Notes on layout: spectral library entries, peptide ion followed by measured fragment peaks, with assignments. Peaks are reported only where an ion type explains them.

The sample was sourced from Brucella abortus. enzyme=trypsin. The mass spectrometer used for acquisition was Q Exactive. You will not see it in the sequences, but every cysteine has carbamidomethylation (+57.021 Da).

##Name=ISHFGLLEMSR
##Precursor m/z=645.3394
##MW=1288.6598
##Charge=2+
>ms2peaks
120.081/4% = imm(F), 175.119/6% = y1, 207.087/2% = int(SH-H2O)
225.099/16% = int(SH), 257.139/11% = int(HF-CO), 285.135/17% = int(HF)
320.173/21% = b3-H2O, 338.183/25% = b3, 372.167/6% = int(SHF)
393.192/9% = y3, 457.253/4% = a4, 485.250/4% = b4
522.232/8% = y4, 536.277/2% = y9-H2O++, 542.274/4% = b5
545.281/35% = y9++, 579.793/4% = y10-H2O++, 588.795/14% = y10++
635.318/17% = y5, 636.329/4% = prec-H2O++, 748.406/9% = y6
805.425/94% = y7, 952.495/100% = y8, 1089.551/8% = y9
1176.581/4% = y10
//
Reliability: very high, 99%

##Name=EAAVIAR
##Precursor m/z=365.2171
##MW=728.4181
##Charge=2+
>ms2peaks
158.093/6% = y1-NH3, 171.113/6% = int(AV), 173.093/17% = a2
175.119/33% = y1, 183.077/10% = b2-H2O, 201.087/5% = b2
213.160/2% = int(VI), 229.130/10% = y2-NH3, 229.658/1% = y4++
246.157/36% = y2, 254.114/5% = b3-H2O, 272.126/2% = b3
284.198/3% = int(AVI), 342.214/6% = y3-NH3, 353.183/4% = b4-H2O
359.241/100% = y3, 458.310/40% = y4, 529.347/47% = y5
600.381/8% = y6
//
Reliability: very high, 99%

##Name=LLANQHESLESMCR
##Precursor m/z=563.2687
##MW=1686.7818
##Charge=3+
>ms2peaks
199.181/100% = a2, 227.175/28% = b2, 249.098/9% = int(HE-H2O)
267.109/13% = int(HE), 451.207/12% = int(ANQH), 553.221/38% = y4
574.747/40% = y9++, 630.266/27% = y10-NH3++, 682.265/38% = y5
731.311/40% = y12++, 731.814/45% = y12++ isotope, 787.862/16% = y13++
795.352/11% = y6, 882.381/80% = y7, 993.419/11% = y8-H2O
1011.428/87% = y8, 1148.482/34% = y9
//
Reliability: very high, 99%

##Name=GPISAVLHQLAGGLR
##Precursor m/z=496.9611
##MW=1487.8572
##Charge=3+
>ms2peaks
127.087/76% = a2, 155.081/100% = b2, 258.146/21% = int(SAV)
402.246/12% = y4, 426.244/38% = y8++, 473.285/12% = y5
586.366/20% = y6, 611.357/38% = y12++, 714.422/50% = y7
851.481/62% = y8, 964.560/21% = y9
//
Reliability: very high, 99%

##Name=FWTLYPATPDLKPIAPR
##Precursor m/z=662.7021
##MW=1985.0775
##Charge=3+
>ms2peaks
120.081/78% = imm(F), 136.076/36% = imm(Y), 141.103/8% = int(PA-CO)
159.092/15% = imm(W), 169.098/14% = int(PA), 187.146/9% = int(TL-CO)
213.088/9% = int(PD), 215.139/32% = int(TL), 270.147/11% = int(PAT)
306.160/30% = a2, 334.155/27% = b2, 417.191/13% = b3-H2O
435.204/11% = b3, 503.808/28% = y9++, 553.345/89% = y5
629.372/12% = y12-H2O++, 638.376/96% = y12++, 681.438/11% = y6
719.907/30% = y13++, 794.531/16% = y7, 1006.605/100% = y9
1178.684/13% = y11, 1275.743/43% = y12
//
Reliability: very high, 99%